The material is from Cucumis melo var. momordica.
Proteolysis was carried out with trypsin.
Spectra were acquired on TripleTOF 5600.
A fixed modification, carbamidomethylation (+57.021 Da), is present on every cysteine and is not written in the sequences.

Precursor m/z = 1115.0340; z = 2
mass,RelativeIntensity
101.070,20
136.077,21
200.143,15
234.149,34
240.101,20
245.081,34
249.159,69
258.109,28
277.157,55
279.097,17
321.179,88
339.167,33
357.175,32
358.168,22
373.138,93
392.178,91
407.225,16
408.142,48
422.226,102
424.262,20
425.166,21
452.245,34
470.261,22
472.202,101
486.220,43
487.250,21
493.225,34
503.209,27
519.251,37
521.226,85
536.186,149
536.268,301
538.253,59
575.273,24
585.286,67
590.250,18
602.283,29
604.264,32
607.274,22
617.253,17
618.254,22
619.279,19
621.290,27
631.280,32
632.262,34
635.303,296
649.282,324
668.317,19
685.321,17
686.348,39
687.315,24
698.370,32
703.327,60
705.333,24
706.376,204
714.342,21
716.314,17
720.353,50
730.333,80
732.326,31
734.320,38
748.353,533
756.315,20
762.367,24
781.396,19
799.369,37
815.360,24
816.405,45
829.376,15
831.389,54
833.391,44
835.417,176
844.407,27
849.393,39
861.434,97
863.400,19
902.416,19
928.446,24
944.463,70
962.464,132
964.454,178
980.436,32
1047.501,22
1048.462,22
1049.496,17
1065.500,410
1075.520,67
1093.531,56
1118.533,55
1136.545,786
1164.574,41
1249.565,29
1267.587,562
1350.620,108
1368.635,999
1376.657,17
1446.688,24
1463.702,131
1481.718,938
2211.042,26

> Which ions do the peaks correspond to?
y2 +SK	234.149
y3 +S	321.179
y4 +T	422.226
y5 +N	536.268
y7 +AV	706.376
y8 +E	835.417
y9 +E	964.454
y10 +T	1065.500
y11 +A	1136.545
y12 +M	1267.587
y13 +T	1368.635
y14 +L	1481.718
b2 +IY	277.157
b3 +D	392.178
b4 +E	521.226
b5 +Q	649.282
b6 +V	748.353
b7 +L	861.434
b9 +TM	1093.531
b10 +A	1164.574
y5-NH3	519.251
y10-H2O	1047.501
y11-H2O	1118.533
y12-H2O	1249.565
y13-H2O	1350.620
y14-H2O	1463.702
y19-H2O++	1049.496
b4-H2O	503.209
b5-H2O	631.280
b5-NH3	632.262
b6-H2O	730.333
b7-NH3	844.407
b8-H2O	944.463
b9-H2O	1075.520
b12-H2O	1376.657
a2	249.159
a5	621.290
a6	720.353
internal EQ	258.109
internal YD	279.097
internal EQV-H2O	339.167
internal EQV	357.175
internal DEQ	373.138
internal YDE	408.142
internal EQVL	470.261
internal DEQV	472.202
immonium Q	101.070
immonium Y	136.077

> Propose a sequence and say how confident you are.
IYDEQVLTMATEEAVNTSSK
Chance of being right: 99%
Other candidates: none

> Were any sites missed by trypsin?
The peptide contains none.

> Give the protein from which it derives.
Agglutinin domain-containing protein (E5676_scaffold266G001170, A0A5A7TF97), residues 309 to 328 (other genes whose proteins hold it: 1).

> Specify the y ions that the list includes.
y2, y3, y4, y5, y7, y8, y9, y10, y11, y12, y13 and y14.